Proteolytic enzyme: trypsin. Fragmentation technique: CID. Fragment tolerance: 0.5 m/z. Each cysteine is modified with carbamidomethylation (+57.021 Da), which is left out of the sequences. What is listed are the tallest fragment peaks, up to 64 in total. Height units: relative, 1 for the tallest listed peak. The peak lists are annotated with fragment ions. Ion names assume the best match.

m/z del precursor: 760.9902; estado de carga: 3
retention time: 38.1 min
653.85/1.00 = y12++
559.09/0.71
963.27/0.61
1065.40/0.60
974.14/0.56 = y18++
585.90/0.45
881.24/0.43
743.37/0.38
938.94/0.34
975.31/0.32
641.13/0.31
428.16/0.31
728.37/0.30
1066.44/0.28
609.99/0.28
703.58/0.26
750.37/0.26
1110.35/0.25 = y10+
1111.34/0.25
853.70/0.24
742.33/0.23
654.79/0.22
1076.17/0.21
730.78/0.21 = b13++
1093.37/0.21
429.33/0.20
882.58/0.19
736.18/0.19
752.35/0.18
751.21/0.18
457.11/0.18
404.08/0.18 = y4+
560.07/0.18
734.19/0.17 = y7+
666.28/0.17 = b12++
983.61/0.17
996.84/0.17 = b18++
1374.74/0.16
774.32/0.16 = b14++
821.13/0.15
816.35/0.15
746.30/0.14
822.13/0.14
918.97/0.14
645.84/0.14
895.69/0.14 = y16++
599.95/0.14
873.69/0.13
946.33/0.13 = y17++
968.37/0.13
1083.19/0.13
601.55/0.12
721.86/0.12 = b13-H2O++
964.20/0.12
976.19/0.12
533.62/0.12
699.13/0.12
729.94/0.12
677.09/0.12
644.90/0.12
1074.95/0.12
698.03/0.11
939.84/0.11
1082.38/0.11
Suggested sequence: GYIGTHCGQ[Deamidated]PVCESGCLN[Deamidated]GGR
How sure: possible
Alternative assignments: GYIGTHCGQPVCESGCLN[Deamidated]GGR via the M+1 peak, unlikely
Observed mass: 2279.949 Da